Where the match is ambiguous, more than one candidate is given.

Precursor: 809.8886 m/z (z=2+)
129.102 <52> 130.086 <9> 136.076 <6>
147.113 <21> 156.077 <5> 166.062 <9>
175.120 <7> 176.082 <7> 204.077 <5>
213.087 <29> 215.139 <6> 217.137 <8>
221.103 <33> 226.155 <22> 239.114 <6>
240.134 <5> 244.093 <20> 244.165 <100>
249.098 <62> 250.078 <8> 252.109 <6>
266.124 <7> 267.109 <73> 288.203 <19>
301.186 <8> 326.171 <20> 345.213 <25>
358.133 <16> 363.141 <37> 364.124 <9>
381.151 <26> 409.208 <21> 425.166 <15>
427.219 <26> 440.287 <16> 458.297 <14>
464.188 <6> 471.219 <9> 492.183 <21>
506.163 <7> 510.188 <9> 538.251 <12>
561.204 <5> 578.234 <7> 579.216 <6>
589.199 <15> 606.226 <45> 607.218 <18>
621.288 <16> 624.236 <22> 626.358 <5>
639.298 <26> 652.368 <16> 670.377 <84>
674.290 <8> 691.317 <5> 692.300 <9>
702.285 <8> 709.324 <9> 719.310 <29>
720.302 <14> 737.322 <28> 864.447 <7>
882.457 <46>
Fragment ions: y(1) +K 147.113, y(2) +P 244.165, y(3) +T 345.213, y(4) +L 458.297, y(6) +PD 670.377, y(8) +PD 882.457, b(2) +EH 267.109, b(3) +N 381.151, b(5) +EN 624.236, b(6) +I 737.322, y(1)-H2O 129.102, y(1)-NH3 130.086, y(2)-H2O 226.155, y(4)-H2O 440.287, y(6)-H2O 652.368, y(8)-H2O 864.447, b(2)-H2O 249.098, b(3)-H2O 363.141, b(3)-NH3 364.124, b(4)-H2O 492.183, b(5)-H2O 606.226, b(6)-H2O 719.310, a(2) 239.114, a(6) 709.324, int. PD 213.087, int. LT 215.139, int. NE 244.093, int. HN 252.109, int. IPD 326.171, int. NEN 358.133, int. PDPD 425.166, int. PDLT 427.219, int. NENI 471.219, int. PDPDL 538.251, int. PDPDLT 639.298
Best match: EHNENIPDPDLTPK
How sure: 0.99
Close rivals: none close
Modifications: none | Monoisotopic mass: 1617.7635 Da | Matched intensity: 77% | Cleavages seen: 9 of 13 | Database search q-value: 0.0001 | Neutral mass: 1617.763 Da | Termini: one end was not made by the enzyme | Order taken from the database: E1-H2, E4-N5, P7-D8, P9-D10

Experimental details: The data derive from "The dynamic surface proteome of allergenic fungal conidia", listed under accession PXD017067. Recorded for this sample: organism: Alternaria alternata; material: resting conidia. The digest was prepared with trypsin. Data acquired on Q Exactive.